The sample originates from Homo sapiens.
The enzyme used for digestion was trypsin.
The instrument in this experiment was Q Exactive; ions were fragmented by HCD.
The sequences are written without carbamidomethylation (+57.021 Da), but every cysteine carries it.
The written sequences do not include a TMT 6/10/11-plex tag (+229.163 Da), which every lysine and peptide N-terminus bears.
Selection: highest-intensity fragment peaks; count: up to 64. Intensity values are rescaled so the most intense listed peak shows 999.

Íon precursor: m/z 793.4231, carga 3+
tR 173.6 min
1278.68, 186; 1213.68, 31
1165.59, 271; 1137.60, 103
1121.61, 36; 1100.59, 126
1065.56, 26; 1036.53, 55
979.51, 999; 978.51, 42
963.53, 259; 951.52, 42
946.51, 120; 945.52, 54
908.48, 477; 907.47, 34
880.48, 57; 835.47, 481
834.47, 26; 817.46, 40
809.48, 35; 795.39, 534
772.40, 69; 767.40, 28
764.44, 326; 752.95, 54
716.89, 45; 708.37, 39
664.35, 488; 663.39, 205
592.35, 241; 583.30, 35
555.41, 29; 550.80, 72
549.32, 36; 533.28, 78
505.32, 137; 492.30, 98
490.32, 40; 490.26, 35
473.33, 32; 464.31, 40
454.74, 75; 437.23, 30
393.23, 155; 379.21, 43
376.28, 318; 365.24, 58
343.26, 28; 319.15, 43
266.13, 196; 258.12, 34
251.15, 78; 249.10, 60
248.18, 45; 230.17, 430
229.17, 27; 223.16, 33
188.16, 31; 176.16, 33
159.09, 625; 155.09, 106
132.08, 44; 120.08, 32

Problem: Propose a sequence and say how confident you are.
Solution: {"YVGDMLAWLHQATASEK": 0.99}

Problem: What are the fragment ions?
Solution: W immonium 159.09, int LH-CO 223.16, whole tag 230.17, int LH 251.15, int AW 258.12, int HQ 266.13, a1 365.24, y1 376.28, int LHQ 379.21, b1 393.23, int WLH 437.23, a2 464.31, b2 492.30, y2 505.32, b3 549.32, y8 2+ 550.80, y3 592.35, y4 663.39, b4 664.35, b10 2+ 708.37, y5 764.44, a5 767.40, b11 2+ 772.40, b5 795.39, y6-H2O 817.46, y6 835.47, a6 880.48, b6 908.48, y7-H2O 945.52, y7-NH3 946.51, a7 951.52, y7 963.53, b7 979.51, y8 1100.59, a8 1137.60, b8 1165.59, y9 1213.68, b9 1278.68

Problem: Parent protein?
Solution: Conserved oligomeric Golgi complex subunit 6 (COG6, Q9Y2V7), residues 307 to 323.

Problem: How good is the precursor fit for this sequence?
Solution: m/z (calc) = 793.4241; error = -1.3 ppm.

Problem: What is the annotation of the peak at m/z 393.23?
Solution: For m/z 393.23, the assignment is b1: the first residue (Y), charge 1+.

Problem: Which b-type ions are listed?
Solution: b1, b2, b3, b4, b5, b6, b7, b8, b9, b10 and b11.